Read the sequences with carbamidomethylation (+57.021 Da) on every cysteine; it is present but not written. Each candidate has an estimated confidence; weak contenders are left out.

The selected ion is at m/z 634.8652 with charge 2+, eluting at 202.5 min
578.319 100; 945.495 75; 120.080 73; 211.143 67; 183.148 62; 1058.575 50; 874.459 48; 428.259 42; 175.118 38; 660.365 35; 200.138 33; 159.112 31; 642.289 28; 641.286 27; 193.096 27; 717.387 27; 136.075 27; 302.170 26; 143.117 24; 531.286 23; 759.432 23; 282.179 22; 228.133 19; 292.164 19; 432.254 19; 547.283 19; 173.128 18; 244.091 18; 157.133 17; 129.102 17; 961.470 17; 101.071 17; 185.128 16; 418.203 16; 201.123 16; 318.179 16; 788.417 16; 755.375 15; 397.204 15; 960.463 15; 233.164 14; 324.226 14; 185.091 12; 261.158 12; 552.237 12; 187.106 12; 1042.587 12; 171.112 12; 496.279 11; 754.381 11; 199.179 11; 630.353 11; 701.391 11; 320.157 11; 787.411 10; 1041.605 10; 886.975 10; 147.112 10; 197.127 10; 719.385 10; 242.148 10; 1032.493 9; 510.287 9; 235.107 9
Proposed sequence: LPLADVLDLSGR
Estimated probability: 99%
Could also be: none
Modified residues: none
Molecular formula: C56H97N15O18
Calculated mass: 1267.7136 Da
Mass error: +1.8 ppm
Bonds covered: 9 of 11
Observed mass: 1267.716 Da
Residues whose order the peaks leave open: L9-G11
Interpreted peaks: 578.319: y_11 2+, 945.495: y_9, 211.143: b_2, 183.148: a_2, 1058.575: y_10, 874.459: y_8, 175.118: y_1, 660.365: y_6, 759.432: y_7, 282.179: int(PLA), 432.254: y_4, 547.283: y_5, 397.204: int(PLAD), 324.226: b_3, 510.287: b_5

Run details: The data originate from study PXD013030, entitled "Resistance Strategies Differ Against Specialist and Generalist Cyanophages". Sample details: organism: Synechococcus; treatment: cyanophage infection. Cleavage enzyme: trypsin. The mass spectrometer used was Q Exactive, with HCD as the fragmentation method.